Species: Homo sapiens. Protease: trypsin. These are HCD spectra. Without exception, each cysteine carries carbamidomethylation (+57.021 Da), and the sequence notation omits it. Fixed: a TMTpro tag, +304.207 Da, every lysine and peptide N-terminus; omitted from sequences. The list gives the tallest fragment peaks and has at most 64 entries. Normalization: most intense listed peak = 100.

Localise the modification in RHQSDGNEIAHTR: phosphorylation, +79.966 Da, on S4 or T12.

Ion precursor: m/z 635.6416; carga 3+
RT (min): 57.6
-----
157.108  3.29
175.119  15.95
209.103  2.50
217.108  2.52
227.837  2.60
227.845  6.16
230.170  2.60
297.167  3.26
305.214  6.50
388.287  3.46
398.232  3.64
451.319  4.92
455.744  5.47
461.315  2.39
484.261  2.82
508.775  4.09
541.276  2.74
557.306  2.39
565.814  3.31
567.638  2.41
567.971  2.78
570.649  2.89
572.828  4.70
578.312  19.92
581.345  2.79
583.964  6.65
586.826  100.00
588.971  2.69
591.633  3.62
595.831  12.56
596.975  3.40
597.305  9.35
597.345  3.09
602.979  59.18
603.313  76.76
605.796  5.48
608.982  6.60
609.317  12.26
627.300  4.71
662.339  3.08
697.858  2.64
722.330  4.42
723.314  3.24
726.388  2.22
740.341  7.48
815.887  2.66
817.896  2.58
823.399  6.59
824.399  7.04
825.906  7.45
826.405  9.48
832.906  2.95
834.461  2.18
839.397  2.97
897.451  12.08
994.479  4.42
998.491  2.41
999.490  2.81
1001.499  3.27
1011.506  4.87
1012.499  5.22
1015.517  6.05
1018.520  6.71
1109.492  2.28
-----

y(5)+ at 597.345, y(6)+ at 726.388 and y(8)+ at 897.451: consistent with S4, not with T12. Assigned site S4: RHQS(+79.97)DGNEIAHTR.

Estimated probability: 99%
Ion assignments: y(1)-H2O+ 157.108, y(1)+ 175.119, whole tag 305.214, b(4)-H3PO4++ 398.232, b(5)-H3PO4++ 455.744, b(1)+ 461.315, y(4)+ 484.261, b(7)-H3PO4++ 541.276, b(2)-NH3+ 581.345, y(5)+ 597.345, p-H3PO4+++ 602.979, p-H3PO4+++ 13C 603.313, b(8)-H3PO4++ 605.796, b(9)-H3PO4++ 662.339, b(10)-H3PO4++ 697.858, y(6)+ 726.388, y(7)-NH3+ 823.399, y(8)+ 897.451